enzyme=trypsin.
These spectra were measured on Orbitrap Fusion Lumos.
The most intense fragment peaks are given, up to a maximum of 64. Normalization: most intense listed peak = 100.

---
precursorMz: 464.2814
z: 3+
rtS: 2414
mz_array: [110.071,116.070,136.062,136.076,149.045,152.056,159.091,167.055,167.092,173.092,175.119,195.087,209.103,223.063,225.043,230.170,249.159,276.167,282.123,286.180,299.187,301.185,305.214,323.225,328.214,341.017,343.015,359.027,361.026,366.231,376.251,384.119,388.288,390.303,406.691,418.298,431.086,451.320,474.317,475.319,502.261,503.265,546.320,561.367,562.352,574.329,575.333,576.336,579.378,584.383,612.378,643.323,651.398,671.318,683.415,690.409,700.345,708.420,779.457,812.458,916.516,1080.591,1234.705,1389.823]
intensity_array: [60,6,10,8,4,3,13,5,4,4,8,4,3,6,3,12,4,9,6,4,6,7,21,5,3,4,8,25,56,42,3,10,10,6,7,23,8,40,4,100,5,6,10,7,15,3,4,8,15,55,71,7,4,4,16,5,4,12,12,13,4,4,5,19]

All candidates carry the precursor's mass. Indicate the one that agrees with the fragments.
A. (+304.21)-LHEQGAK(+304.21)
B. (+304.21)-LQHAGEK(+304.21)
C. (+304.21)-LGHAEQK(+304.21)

Candidate C, (+304.21)-LGHAEQK(+304.21).

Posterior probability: 0.99
Fragment annotation: y(1)+ (451.320); y(2)+ (579.378); y(3)+ (708.420); y(4)+ (779.457); y(5)+ (916.516); b(1)+ (418.298); b(2)+ (475.319); b(3)+ (612.378); b(4)+ (683.415); b(5)+ (812.458); y(2)-H2O+ (561.367); y(2)-NH3+ (562.352); y(3)-H2O+ (690.409); a(1)+ (390.303); a(3)+ (584.383); int GH-CO (167.092); int GH (195.087); int HA (209.103); imm H (110.071); intact tag (305.214)